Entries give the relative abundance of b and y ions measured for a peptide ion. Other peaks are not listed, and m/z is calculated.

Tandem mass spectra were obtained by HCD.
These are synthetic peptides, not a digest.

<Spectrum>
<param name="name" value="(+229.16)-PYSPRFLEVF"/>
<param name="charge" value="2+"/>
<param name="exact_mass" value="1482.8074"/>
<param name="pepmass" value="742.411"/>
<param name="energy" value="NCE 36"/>
<mz_values>166.086 265.155 415.740 489.274 490.286 545.816 577.318 610.337 659.871 830.472 907.504 994.536 1157.599 1219.667</mz_values>
<intensity_values>18 11 22 10 20 10 44 100 25 3 27 20 23 14</intensity_values>
<assignment>"y1" "y2" "b5 2+" "b6 2+" "b2" "b7 2+" "b3" "b8 2+" "b9 2+" "b5" "y7" "y8" "y9" "b8"</assignment>
</Spectrum>

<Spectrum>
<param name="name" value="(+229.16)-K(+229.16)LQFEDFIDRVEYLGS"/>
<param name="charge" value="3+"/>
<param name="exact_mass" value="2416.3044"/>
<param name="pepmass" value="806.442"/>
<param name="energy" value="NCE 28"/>
<mz_values>106.050 163.071 276.155 294.218 350.760 414.789 439.219 488.323 552.845 587.428 610.358 683.892 740.434 797.948 823.431 875.998 925.532 938.458 990.054 1051.542 1071.585 1128.127 1198.610 1313.637</mz_values>
<intensity_values>4 21 11 9 15 34 11 17 34 6 100 21 23 60 30 6 6 11 19 9 26 23 23 11</intensity_values>
<assignment>"y1" "y2" "y3" "b1 2+" "b2 2+" "b3 2+" "y4" "b4 2+" "b5 2+" "b1" "b6 2+" "b7 2+" "b8 2+" "b9 2+" "y7" "b10 2+" "b11 2+" "y8" "b12 2+" "y9" "b13 2+" "b14 2+" "y10" "y11"</assignment>
</Spectrum>

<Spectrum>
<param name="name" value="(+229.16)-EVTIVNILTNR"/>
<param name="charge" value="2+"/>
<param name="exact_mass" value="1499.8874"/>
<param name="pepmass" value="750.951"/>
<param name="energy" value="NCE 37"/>
<mz_values>175.119 289.162 359.213 390.210 458.281 503.294 559.329 616.378 672.413 730.421 771.481 829.489 885.524 942.573 998.608 1043.621 1111.692 1142.689 1212.740 1326.783</mz_values>
<intensity_values>43 10 100 12 48 14 58 9 75 26 55 33 84 21 34 51 12 51 2 11</intensity_values>
<assignment>"y1" "y2" "b1" "y3" "b2" "y4" "b3" "y5" "b4" "y6" "b5" "y7" "b6" "y8" "b7" "y9" "b8" "y10" "b9" "b10"</assignment>
</Spectrum>